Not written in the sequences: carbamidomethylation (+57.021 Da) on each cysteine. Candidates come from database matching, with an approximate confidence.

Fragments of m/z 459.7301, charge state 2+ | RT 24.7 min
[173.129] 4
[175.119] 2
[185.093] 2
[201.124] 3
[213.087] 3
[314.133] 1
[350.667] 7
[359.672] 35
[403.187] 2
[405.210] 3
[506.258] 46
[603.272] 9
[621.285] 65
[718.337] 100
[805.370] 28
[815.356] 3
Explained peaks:
mz,ion
175.119,y1
405.210,y3
506.258,y4
621.285,y5
718.337,y6
359.672,y6^2+
805.370,y7
403.187,y7^2+
201.124,b2
603.272,y5-H2O
350.667,y6-H2O^2+
173.129,a2
185.093,int. SP
213.087,int. PD
314.133,int. PDT
Rank 1: ISPDTTER
Confidence: secure, 99%
Mods: none | Calculated mass: 917.4454 Da | Mass error: +0.2 ppm | Matched intensity: 99% | Cleavages seen: 6 of 7 | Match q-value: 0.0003 | From protein: Collagen alpha-2(VI) chain (COL6A2, P12110) | Position in protein: 26-33 | Precursor neutral mass: 917.446 Da | Order taken from the database: T6-E7

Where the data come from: Sample: Homo sapiens. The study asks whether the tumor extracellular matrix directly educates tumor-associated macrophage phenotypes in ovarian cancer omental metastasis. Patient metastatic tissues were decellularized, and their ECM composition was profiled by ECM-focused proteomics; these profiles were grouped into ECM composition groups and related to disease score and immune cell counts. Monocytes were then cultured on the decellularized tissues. Experimental condition: clinical group: ovarian cancer metastasis; extract: ECM enrichment, urea solubilization, trypsin digest. The protease here was trypsin. Spectra from Q Exactive.